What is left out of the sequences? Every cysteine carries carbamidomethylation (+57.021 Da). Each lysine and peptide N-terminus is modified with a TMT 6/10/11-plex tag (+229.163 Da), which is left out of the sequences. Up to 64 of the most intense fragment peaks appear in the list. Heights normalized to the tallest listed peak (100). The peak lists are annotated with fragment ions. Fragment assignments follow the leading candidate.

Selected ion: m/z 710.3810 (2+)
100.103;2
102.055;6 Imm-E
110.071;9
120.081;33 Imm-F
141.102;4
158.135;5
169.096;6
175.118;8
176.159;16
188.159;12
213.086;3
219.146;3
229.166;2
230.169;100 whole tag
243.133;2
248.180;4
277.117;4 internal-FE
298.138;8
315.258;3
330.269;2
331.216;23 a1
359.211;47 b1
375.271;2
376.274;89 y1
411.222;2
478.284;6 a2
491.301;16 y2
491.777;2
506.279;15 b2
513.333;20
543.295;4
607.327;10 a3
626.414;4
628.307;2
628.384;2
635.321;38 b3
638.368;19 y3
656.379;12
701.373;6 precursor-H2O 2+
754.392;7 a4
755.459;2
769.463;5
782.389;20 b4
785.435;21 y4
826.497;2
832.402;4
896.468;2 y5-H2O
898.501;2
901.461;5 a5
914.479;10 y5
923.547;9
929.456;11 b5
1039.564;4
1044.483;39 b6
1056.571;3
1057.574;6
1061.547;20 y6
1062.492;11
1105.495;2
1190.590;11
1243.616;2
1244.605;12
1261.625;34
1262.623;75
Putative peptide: EFEFFDK 99%
Intensity explained: 63%; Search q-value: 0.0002

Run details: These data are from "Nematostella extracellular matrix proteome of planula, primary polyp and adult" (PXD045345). The sample under study is from Nematostella vectensis. The sample: material: decellularized mesoglea (extracellular matrix). The protease used was trypsin. The peptides were measured on Q Exactive.